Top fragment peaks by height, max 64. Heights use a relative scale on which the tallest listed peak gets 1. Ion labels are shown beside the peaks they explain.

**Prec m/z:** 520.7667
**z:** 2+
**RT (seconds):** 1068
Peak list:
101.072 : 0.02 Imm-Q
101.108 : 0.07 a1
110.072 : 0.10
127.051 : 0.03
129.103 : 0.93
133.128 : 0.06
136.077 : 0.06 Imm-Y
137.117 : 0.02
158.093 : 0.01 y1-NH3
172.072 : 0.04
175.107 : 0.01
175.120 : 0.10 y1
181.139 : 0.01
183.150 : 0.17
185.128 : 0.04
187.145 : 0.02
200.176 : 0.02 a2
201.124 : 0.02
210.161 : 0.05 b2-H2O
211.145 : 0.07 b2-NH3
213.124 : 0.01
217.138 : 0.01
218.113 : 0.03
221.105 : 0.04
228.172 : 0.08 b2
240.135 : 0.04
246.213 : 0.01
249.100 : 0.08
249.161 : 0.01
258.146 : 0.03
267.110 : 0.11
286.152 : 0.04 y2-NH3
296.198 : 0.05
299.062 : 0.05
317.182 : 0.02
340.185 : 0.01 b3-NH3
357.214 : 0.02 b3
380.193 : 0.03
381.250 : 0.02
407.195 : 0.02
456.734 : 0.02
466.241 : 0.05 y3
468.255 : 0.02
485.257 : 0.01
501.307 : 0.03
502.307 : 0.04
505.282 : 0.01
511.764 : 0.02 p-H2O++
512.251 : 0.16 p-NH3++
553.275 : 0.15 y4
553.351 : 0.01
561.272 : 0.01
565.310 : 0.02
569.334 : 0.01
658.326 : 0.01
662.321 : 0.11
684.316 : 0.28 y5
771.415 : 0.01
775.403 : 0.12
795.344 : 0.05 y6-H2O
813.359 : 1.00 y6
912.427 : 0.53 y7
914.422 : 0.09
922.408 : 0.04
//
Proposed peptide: KVEMSYQR, firm
PTMs: none | Elemental formula: C44H73N13O14S | Precursor error: +6.5 ppm | Matched intensity: 52% | Species: Homo sapiens

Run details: organism=Homo sapiens. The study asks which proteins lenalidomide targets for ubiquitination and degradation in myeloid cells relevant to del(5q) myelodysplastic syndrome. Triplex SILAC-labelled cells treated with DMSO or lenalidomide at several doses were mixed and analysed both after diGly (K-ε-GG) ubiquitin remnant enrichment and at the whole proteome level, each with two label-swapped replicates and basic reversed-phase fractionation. Sample conditions: extract: whole proteome; method: triplex SILAC (light/medium/heavy), basic reversed-phase fractionation, Q Exactive; silac mix: light DMSO, medium lenalidomide 1 uM, heavy lenalidomide 10 uM; fraction: 14. Fragmentation was done with HCD.